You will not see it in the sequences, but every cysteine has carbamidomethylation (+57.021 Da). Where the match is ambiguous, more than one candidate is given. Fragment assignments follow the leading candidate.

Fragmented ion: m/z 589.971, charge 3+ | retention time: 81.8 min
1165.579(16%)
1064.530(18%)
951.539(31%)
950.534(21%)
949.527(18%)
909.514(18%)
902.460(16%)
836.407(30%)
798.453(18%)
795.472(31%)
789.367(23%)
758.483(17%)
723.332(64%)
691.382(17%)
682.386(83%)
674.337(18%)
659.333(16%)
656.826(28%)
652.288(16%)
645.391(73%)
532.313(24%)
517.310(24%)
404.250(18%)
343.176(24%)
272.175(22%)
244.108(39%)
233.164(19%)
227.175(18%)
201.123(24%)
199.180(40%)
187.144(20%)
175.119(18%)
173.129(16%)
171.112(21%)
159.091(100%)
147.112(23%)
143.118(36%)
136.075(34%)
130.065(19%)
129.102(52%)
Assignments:
* 129.102 = a2
* 147.112 = y1
* 159.091 = immonium W
* 343.176 = b3
* 652.288 = y5
* 656.826 = y11^2
* 659.333 = y6-CH4SO
* 723.332 = y6
* 836.407 = y7
* 1064.530 = y9
* 1165.579 = y10
Assignment: VGWIFTDLIADDM[+15.9949]KK, confident
Mods: oxidation on M13
Formula: C81H126N18O24S
Calculated mass: 1766.8913 Da
Share of listed intensity explained: 33%
Cleavages seen: 8 of 14
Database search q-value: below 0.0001
Measured neutral mass: 1766.891 Da
Another precursor seems to contribute: SLRPLDINTIIQSVAK, charge 3, m/z 590.01; its peaks: b2 201.123, y4 404.250, y6 645.391, b6 682.386, b7 795.472, b8 909.514

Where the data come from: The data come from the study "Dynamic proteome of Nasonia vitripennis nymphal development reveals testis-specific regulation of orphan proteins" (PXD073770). Organism: Nasonia vitripennis. Proteins were subjected to digestion with trypsin. These spectra were measured on Q Exactive HF.